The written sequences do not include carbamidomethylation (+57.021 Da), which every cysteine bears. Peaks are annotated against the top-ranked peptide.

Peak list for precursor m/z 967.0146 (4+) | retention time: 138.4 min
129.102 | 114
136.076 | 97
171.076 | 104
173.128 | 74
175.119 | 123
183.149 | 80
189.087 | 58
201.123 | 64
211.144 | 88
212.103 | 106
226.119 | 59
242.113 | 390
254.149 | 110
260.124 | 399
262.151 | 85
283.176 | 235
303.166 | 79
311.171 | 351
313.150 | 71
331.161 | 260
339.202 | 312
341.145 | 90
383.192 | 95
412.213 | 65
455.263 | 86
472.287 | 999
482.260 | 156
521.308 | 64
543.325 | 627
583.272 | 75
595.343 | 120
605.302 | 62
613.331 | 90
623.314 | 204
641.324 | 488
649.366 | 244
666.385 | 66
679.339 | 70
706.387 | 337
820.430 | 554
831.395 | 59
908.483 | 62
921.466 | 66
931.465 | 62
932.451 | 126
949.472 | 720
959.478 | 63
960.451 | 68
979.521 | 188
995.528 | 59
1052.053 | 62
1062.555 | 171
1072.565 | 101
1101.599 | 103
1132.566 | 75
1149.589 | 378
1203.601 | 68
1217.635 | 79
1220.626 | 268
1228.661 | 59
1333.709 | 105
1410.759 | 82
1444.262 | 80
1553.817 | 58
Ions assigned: y1 +R = 175.12, y2 +S = 262.15, y4 +PL = 472.29, y5 +A = 543.33, y6 +Y = 706.39, y7 +N = 820.43, y8 +E = 949.47, y9 +L = 1062.56, y10 +S = 1149.59, y11 +A = 1220.63, y12 +I = 1333.71, b2 +TS = 189.09, b3 +A = 260.12, b4 +A = 331.16, b8 = 641.32, b11 +PLQ = 979.52, y4-NH3 = 455.26, y8-H2O = 931.47, y8-NH3 = 932.45, y10-NH3 = 1132.57, y11-NH3 = 1203.60, b2-H2O = 171.08, b3-H2O = 242.11, b4-H2O = 313.15, b8-H2O = 623.31, a4 = 303.17, a8 = 613.33, int(SL-CO) = 173.13, int(PL-CO) = 183.15, int(SL) = 201.12, int(PL) = 211.14, int(PGG) = 212.10, int(QP) = 226.12, int(GVP) = 254.15, int(PGGV) = 311.17, int(PLQ) = 339.20, int(PQD) = 341.15, int(LPN[+0.9840]G) = 383.19, int(PN[+0.9840]GLV) = 482.26, int(PGGVPL) = 521.31, int(PQDLE) = 583.27, int(PN[+0.9840]GLVI) = 595.34, int(PLQPQD) = 679.34, Imm-Y = 136.08
Candidates, best first:
1. TSAAPGGVPLQPQDLEFTKLPN[+0.9840]GLVIASLENYAPLSR (likely, 65%)
Measured neutral mass: 3864.029 Da

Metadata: Sample organism: Mus musculus. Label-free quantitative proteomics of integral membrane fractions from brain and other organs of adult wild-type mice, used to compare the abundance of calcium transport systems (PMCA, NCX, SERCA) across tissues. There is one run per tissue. Sample details: genotype: wild type; material: bladder; extract: integral membrane fraction (carbonate-extracted); time: adult. Protease for the digest: trypsin.